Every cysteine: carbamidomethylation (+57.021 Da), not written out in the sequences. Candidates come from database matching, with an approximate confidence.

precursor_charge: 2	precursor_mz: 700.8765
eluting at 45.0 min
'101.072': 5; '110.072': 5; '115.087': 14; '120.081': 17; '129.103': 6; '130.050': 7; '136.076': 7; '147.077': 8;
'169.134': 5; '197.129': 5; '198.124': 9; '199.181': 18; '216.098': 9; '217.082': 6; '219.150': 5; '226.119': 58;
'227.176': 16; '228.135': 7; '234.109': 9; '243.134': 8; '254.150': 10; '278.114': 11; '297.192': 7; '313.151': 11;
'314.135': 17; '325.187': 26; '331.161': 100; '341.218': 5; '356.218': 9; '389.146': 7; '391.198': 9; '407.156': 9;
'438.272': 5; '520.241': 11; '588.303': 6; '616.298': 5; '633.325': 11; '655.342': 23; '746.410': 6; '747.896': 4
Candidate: ILEYNIPVGAPQS
Chance of being right: 99%
Mods: none
Formula: C64H101N15O20
Calculated mass: 1399.7347 Da
Precursor error: +2.7 ppm
Explained intensity: 83%
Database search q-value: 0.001
Protein match: Uncharacterized protein (BOX15_Mlig031165g1, A0A267DNS2)
Residues: 100-112
Species: Macrostomum lignano
Neutral mass: 1399.738 Da
Cleavage: one end was not made by the enzyme
Residues the ladder does not order: Y4-N5, P7-A10, Q12-S13
Interpreted peaks: 101.07 is immonium Q, 136.08 is immonium Y, 169.13 is int. PV-CO, 197.13 is int. PV, 198.12 is int. PQ-CO, 199.18 is a2, 216.10 is y2-H2O, 217.08 is y2-NH3, 226.12 is int. PQ, 227.18 is b2, 228.14 is int. NI, 234.11 is y2, 243.13 is int. LE, 254.15 is int. PVG, 278.11 is int. YN, 313.15 is y3-H2O, 314.14 is y3-NH3, 325.19 is int. NIP, 331.16 is y3, 356.22 is b3, 389.15 is int. EYN-H2O, 391.20 is int. YNI, 407.16 is int. EYN, 520.24 is int. LEYN, 616.30 is b5-NH3, 633.33 is b5, 655.34 is y7, 746.41 is b6

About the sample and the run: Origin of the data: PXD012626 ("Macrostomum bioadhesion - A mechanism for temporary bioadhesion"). Sample origin: Macrostomum lignano. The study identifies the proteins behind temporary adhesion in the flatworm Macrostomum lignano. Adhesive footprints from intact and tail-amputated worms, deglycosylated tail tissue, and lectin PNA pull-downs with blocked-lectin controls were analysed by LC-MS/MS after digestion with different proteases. Recorded for this sample: strain: DV1; material: tail tissue; extract: deglycosylated. Digested with Lys-N. Tandem mass spectra were obtained on Q Exactive by means of HCD fragmentation.